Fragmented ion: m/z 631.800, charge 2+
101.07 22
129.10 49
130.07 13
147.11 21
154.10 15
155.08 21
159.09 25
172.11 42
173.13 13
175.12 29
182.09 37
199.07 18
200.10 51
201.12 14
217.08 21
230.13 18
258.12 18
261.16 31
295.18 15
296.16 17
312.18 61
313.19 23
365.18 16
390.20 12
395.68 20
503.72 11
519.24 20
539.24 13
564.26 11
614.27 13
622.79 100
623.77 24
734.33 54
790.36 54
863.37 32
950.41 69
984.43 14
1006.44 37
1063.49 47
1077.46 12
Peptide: QALSESQEENK, 0.99
Formula: C50H83N15O23; Theoretical neutral mass: 1261.5786 Da; Protein match: Integrin alpha-2 (ITGA2, P17301); Order taken from the database: Q1-A2, S6-Q7
Peak identities: 101.07 [a1], 129.10 [y1-H2O], 147.11 [y1], 172.11 [a2], 173.13 [int. LS-CO], 182.09 [b2-H2O], 199.07 [int. SE-H2O], 200.10 [b2], 201.12 [int. LS], 217.08 [int. SE], 261.16 [y2], 295.18 [b3-H2O], 296.16 [b3-NH3], 313.19 [b3], 390.20 [y3], 519.24 [y4], 622.79 [precursor-H2O²⁺], 734.33 [y6], 863.37 [y7], 950.41 [y8], 984.43 [b9-H2O], 1063.49 [y9]

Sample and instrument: The sample was obtained from Homo sapiens. The data were collected using HCD fragmentation.